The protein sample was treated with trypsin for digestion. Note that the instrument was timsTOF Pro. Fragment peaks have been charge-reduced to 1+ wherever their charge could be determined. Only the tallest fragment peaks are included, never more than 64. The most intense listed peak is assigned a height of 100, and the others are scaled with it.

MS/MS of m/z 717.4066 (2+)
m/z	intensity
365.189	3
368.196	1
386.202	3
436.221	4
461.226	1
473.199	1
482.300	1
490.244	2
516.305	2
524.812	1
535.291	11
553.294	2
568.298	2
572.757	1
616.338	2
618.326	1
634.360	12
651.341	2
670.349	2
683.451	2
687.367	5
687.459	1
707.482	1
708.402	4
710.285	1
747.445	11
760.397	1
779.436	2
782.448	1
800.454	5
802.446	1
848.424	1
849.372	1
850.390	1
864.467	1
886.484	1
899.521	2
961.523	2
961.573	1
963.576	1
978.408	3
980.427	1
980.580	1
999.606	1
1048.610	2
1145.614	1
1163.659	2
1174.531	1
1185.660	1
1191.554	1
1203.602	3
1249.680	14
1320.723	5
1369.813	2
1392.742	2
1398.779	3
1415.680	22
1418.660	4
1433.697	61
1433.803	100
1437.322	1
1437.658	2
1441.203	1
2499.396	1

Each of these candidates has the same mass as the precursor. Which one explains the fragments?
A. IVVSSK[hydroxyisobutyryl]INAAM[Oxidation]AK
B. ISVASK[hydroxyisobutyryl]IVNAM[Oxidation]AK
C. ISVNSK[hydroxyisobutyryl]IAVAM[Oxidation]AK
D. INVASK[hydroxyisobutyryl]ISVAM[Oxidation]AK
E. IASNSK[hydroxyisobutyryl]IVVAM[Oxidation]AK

E = IASNSK[hydroxyisobutyryl]IVVAM[Oxidation]AK.

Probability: 90%
Labelled peaks:
365.19: y3
368.20: b4-18
386.20: b4
436.22: y4
524.81: y9^2+
535.29: y5
616.34: y11-18^2+
634.36: y6
670.35: b6-17
687.37: b6
708.40: precursor-18^2+
747.45: y7
782.45: b7-18
800.45: b7
899.52: b8
961.57: y8
980.58: b9-18
1048.61: y9
1145.61: y10-17
1249.68: y11
1320.72: y12
1433.80: precursor